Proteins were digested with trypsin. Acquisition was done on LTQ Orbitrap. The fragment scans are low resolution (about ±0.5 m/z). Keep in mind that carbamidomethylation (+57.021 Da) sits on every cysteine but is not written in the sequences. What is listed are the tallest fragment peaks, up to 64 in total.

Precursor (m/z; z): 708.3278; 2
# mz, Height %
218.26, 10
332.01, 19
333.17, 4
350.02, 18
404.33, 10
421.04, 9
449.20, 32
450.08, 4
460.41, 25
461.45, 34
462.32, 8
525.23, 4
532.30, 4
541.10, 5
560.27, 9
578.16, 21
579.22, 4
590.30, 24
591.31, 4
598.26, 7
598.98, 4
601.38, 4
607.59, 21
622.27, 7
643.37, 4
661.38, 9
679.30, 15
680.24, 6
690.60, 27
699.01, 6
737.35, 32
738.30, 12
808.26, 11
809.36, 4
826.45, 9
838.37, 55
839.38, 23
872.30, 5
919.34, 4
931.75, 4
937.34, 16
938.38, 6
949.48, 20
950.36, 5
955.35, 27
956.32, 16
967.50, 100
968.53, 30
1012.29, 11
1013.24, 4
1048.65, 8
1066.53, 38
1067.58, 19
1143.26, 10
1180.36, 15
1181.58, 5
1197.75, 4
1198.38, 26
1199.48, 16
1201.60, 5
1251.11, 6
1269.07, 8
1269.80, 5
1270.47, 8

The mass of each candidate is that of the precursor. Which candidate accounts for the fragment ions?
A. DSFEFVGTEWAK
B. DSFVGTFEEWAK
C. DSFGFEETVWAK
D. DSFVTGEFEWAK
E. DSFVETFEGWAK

The answer is E, DSFVETFEGWAK.

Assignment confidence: high, 99%
Peak assignments: 967.50 is y8, 838.37 is y7, 1066.53 is y9, 461.45 is y4, 449.20 is b4, 737.35 is y6, 968.53 is y8 isotope, 955.35 is b8, 1198.38 is b10, 590.30 is y5, 839.38 is y7 isotope, 578.16 is b5, 607.59 is y10 2+, 949.48 is y8-H2O, 332.01 is b3-H2O, 1067.58 is y9 isotope, 350.02 is b3, 956.32 is b8 isotope, 937.34 is b8-H2O, 1199.48 is b10 isotope, 679.30 is b6, 738.30 is y6 isotope, 808.26 is b7-H2O, 1012.29 is b9, 404.33 is y3, 218.26 is y2, 826.45 is b7, 560.27 is b5-H2O, 661.38 is b6-H2O, 462.32 is y4 isotope, 598.26 is y10-H2O 2+, 680.24 is b6 isotope, 591.31 is y5 isotope, 579.22 is b5 isotope, 450.08 is b4 isotope, 1013.24 is b9 isotope